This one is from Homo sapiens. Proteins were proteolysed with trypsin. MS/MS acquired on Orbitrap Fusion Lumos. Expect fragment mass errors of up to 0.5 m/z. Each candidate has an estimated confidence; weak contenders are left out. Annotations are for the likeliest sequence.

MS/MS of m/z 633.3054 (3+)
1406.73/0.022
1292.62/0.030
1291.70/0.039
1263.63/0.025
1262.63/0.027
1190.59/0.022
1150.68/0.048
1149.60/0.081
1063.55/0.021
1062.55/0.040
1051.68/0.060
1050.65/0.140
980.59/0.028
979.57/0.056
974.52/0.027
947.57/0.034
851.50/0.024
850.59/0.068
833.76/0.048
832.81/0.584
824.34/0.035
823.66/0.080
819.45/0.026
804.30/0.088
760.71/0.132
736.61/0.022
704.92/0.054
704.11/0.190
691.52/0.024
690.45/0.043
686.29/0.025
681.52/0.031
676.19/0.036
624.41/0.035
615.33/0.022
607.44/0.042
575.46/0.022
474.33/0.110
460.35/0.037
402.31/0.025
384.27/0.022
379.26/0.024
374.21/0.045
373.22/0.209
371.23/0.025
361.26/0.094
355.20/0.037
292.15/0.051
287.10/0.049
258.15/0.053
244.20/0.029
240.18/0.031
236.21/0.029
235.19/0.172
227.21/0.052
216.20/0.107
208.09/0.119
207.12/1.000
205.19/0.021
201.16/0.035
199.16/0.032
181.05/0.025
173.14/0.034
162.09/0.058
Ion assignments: 373.22 y3 +PEK, 474.33 y4 +T, 690.45 y6 +SE, 819.45 y7 +E, 947.57 y8 +K, 1062.55 y9 +D, 1149.60 y10 +S, 575.46 y10(2+), 1262.63 y11 +L, 760.71 y14(2+) +LGS, 804.30 y15(2+) +S, 832.81 y16(2+) +G, 235.19 b2 +SF, 292.15 b3 +G, 379.26 b4 +S, 258.15 y2-18, 361.26 b4-18, 1190.59 b12-18, 207.12 a2, 704.11 y13(2+) or b14-18(2+), 374.21 y3 13C, 691.52 y6 13C, 1063.55 y9 13C, 1150.68 y10 13C, 1263.63 y11 13C
Rank 1: SFGSLGSLSDKESETPEK
Reliability: firm, 99%
Modifications: none
Elemental formula: C80H128N20O33
Intensity explained: 65%
Cleavages seen: 11 of 17
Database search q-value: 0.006
From protein: Serine/threonine-protein kinase tousled-like 1 (TLK1, Q9UKI8)
Protein's organism: Homo sapiens
Precursor neutral mass: 1896.894 Da
Cleavage: one end was not made by the enzyme